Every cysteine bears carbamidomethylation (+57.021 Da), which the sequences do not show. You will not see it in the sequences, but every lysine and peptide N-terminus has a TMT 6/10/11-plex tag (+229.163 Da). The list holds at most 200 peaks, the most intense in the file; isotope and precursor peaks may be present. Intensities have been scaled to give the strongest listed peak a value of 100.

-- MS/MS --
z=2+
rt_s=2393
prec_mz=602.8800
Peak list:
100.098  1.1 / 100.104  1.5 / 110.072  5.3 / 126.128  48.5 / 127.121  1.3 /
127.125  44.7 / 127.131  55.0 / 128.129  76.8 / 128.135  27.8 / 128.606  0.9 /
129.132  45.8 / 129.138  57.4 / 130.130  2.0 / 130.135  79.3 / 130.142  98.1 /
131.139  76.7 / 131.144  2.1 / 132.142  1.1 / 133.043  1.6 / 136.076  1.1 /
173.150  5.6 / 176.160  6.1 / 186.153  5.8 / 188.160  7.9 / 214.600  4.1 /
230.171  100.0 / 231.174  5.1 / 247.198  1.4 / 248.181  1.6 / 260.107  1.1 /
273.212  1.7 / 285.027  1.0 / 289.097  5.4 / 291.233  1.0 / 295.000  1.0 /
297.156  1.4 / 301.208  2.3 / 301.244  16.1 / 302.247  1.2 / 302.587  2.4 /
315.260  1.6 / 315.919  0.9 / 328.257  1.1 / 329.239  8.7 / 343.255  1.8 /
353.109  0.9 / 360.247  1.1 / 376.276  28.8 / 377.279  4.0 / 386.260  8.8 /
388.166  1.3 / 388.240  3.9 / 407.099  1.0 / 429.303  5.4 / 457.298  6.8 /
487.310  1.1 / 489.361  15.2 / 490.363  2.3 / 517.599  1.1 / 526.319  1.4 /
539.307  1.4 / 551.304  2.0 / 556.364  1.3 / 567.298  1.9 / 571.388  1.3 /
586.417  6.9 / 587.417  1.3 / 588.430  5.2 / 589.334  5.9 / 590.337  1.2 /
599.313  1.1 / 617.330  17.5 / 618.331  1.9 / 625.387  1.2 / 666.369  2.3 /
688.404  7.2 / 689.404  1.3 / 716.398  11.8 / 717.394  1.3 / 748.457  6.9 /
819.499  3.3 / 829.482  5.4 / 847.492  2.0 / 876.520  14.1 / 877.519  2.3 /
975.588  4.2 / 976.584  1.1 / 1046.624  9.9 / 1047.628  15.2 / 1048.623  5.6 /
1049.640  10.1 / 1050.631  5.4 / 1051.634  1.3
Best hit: VGACVLK
Certainty: almost certain, 99%
Not ruled out: none
Modifications: only the fixed ones
Elemental formula: C48[13C]8H99N11[15N]2O13S
Calculated mass: 1203.7415 Da
Error: +3.3 ppm
Share of listed intensity explained: 86%
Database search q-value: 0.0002
Neutral mass: 1203.745 Da
Peaks accounted for: 126.128 tag reporter, 127.121 tag reporter, 127.125 tag reporter, 127.131 tag reporter, 128.129 tag reporter, 128.135 tag reporter, 129.132 tag reporter, 129.138 tag reporter, 130.130 tag reporter, 130.135 tag reporter, 130.142 tag reporter, 131.139 tag reporter, 131.144 tag reporter, 132.142 tag reporter 13C, 133.043 C(cam) immonium, 230.171 whole tag, 231.174 whole tag 13C, 289.097 int GAC, 301.244 a1, 302.247 a1 13C, 329.239 b1, 376.276 y1, 377.279 y1 13C, 386.260 b2, 388.166 int GACV, 429.303 a3, 457.298 b3, 489.361 y2, 490.363 y2 13C, 588.430 y3, 589.334 a4, 590.337 a4 13C, 599.313 b4-H2O, 617.330 b4, 618.331 b4 13C, 688.404 a5, 689.404 a5 13C, 716.398 b5, 748.457 y4, 819.499 y5, 829.482 b6, 876.520 y6, 877.519 y6 13C

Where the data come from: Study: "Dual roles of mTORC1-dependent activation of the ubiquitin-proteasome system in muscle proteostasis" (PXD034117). The sample was sourced from Mus musculus. The sample: material: skeletal muscle. The proteins underwent trypsin digestion. The instrument in this experiment was Q Exactive HF.